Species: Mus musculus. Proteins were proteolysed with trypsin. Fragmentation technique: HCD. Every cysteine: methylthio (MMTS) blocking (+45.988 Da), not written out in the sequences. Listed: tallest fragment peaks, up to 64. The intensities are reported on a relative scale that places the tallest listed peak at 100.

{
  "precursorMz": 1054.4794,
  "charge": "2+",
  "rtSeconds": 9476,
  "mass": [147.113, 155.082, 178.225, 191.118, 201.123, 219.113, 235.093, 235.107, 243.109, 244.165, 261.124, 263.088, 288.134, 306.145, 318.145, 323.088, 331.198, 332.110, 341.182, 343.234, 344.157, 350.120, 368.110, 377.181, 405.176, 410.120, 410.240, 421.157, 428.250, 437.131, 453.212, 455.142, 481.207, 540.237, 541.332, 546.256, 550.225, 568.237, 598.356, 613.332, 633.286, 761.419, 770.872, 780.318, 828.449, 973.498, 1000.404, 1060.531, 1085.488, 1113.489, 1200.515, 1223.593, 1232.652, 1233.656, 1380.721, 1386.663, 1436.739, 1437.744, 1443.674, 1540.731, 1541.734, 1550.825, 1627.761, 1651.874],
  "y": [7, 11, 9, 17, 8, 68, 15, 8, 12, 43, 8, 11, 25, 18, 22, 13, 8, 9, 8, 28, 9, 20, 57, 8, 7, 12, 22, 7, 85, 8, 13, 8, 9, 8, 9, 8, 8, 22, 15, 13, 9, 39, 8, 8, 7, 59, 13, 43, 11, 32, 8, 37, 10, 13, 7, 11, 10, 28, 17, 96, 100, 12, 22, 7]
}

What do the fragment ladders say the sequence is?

The neutral mass of the precursor (m/z 1054.4794, 2+) is 2106.944 Da.

y fragments, read from the C-terminus, starting with one water and one proton (19.018):
y1 147.113: +128.095 = K
y2 244.165: +97.052 = P
y3 331.198: +87.033 = S
y4 428.250: +97.052 = P
y5 541.332: +113.082 = L/I
y6 598.356: +57.024 = G
y7 761.419: +163.063 = Y
y9 973.498: +212.079 = a gap that could be D + P
y10 1060.531: +87.033 = S
y11 1223.593: +163.062 = Y
y12 1386.663: +163.070 = Y
y13 1443.674: +57.011 = G
y14 1540.731: +97.057 = P
y15 1627.761: +87.030 = S
Remaining mass between the last y ion and MH+: 480.19 = an open gap

Take a proton (1.007) as the start and read the b series from the N-terminus:
b2 219.113: +218.106 = a gap that could be A + F
b3 368.110: +148.997 = C(+45.99)

Between the cleavages of b 368.110 and y 1627.761, by the precursor mass: 113.09 = L/I

Reading, N- to C-terminus: <gap 218.106>CLSPGYYS<gap 212.079>YGLPSPK (unresolved stretches are given as masses). L is written for L/I.

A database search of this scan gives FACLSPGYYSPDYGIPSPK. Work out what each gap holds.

Gap 218.106 -> FA (218.106)
Gap 212.079 -> PD (212.080)
The peptide's calculated mass is 2106.943 Da.

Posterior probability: 99%
Annotated peaks: 147.113 -> y1; 155.082 -> int. PG; 191.118 -> a2; 201.123 -> int. LS; 219.113 -> b2; 235.093 -> int. CL-CO; 244.165 -> y2; 263.088 -> int. CL; 318.145 -> int. PGY; 331.198 -> y3; 332.110 -> int. CLS-H2O; 350.120 -> int. CLS; 368.110 -> b3; 405.176 -> int. SPGY; 410.240 -> y4-H2O; 421.157 -> int. ACLS; 428.250 -> y4; 481.207 -> int. PGYY; 541.332 -> y5; 546.256 -> int. PDYGI; 568.237 -> int. PGYYS; 598.356 -> y6; 761.419 -> y7; 770.872 -> y14(2+); 973.498 -> y9; 1060.531 -> y10; 1223.593 -> y11; 1386.663 -> y12; 1443.674 -> y13; 1540.731 -> y14; 1541.734 -> y14+i; 1627.761 -> y15
Probable co-eluting peptide: LTNQTLGFSFAVEQDIPVK (2+), giving 343.234 -> y3; 828.449 -> y7; 1232.652 -> y11; 1436.739 -> y13